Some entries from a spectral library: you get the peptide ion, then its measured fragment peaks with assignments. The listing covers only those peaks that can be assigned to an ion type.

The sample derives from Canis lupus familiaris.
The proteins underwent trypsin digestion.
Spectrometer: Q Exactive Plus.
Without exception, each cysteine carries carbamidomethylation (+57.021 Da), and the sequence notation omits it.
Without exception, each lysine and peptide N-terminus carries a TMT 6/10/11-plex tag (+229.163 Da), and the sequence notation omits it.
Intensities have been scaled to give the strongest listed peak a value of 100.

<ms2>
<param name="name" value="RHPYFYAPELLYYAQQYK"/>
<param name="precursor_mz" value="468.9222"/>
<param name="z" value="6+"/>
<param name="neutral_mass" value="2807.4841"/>
<masses>101.071 110.071 120.081 136.076 141.101 169.098 199.107 200.102 207.113 227.102 230.170 235.107 249.160 270.171 277.155 299.139 327.133 340.186 376.275 386.269 392.228 465.761 506.301 539.338 547.292 582.812 650.373 667.395 695.859 752.400 778.430 795.447</masses>
<heights>6.9 4.5 24.1 100.0 1.8 2.0 4.4 4.0 3.6 9.4 15.2 3.3 3.6 1.7 2.2 6.8 2.6 4.6 30.6 3.5 10.2 16.1 1.9 10.0 17.2 17.7 5.2 4.9 13.8 8.5 2.0 2.0</heights>
<annotation>"immonium Q" "immonium H" "immonium F" "immonium Y" "internal-AP-CO" "internal-AP" "internal-PE-CO" "internal-AQ" "internal-YA-CO" "internal-PE" "intact tag" "internal-YA" "internal-LY-CO" "y2²⁺" "internal-LY" "internal-YY-CO" "internal-YY" "internal-PEL" "y1" "b1" "b4²⁺" "b5²⁺" "b2-NH3" "y2" "b6²⁺" "b7²⁺" "y3-NH3" "y3" "b9²⁺" "b10²⁺" "y4-NH3" "y4"</annotation>
</ms2>
How sure: 99%